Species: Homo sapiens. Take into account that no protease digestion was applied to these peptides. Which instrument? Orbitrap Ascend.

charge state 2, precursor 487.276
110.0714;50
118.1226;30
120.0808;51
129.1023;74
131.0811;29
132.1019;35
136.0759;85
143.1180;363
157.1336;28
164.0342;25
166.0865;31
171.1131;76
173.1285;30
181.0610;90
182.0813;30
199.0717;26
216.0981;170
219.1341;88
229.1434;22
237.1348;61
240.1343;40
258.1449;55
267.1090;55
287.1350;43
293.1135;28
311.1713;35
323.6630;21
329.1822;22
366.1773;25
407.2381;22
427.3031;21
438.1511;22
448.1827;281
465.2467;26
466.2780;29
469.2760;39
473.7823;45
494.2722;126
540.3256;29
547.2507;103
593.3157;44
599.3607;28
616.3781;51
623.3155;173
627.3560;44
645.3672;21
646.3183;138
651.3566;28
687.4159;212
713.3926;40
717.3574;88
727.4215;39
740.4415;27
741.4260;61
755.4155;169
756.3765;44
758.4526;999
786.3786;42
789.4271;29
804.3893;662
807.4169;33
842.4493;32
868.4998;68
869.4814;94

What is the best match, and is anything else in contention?
SQAARLQSL
Match confidence: 99%
Also possible: none

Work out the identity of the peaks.
- 132.10: y1+
- 219.13: y2+
- 616.38: y5+
- 687.42: y6+
- 758.45: y7+
- 216.10: b2+
- 287.14: b3+
- 627.36: b6+
- 755.42: b7+
- 842.45: b8+
- 329.18: y3-H2O+
- 740.44: y7-H2O+
- 741.43: y7-NH3+
- 868.50: y8-H2O+
- 869.48: y8-NH3+
- 199.07: b2-NH3+
- 599.36: a6+
- 727.42: a7+
Likely co-fragmented peptide: AVSAVVHEY, charge 2, m/z 487.75; its peaks: b2+ 171.11, y1+ 182.08, b3+ 258.14, y3+ 448.18, y4+ 547.25, y5+ 646.32, y6+ 717.36, y7+ 804.39